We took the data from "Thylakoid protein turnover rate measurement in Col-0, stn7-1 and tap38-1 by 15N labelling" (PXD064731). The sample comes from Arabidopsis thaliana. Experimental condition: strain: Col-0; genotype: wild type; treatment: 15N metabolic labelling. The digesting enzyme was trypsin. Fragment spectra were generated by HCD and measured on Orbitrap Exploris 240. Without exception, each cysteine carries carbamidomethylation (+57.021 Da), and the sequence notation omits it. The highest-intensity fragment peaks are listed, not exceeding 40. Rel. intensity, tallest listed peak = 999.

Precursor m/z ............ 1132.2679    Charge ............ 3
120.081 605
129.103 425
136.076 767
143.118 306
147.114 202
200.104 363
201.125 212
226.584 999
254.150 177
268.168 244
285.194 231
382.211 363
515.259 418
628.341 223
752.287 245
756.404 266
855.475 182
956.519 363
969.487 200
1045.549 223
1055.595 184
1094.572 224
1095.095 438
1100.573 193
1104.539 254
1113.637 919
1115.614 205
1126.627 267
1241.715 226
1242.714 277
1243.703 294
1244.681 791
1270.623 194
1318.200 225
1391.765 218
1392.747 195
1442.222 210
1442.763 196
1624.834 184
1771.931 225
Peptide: AAGLSLTM[+15.9949]FDAIVSADAFENLKPAPDIFLAAAK - uncertain, 60% or something unlisted - uncertain, 40%
Fragment matches: 1113.637 [y11] | 120.081 [immonium F] | 129.103 [y1-H2O] | 382.211 [b5-H2O] | 200.104 [b3] | 1242.714 [y12 M+1] | 1241.715 [y12] | 1094.572 [y21^2] | 201.125 [y2-NH3] | 147.114 [y1] | 1624.834 [b32^2]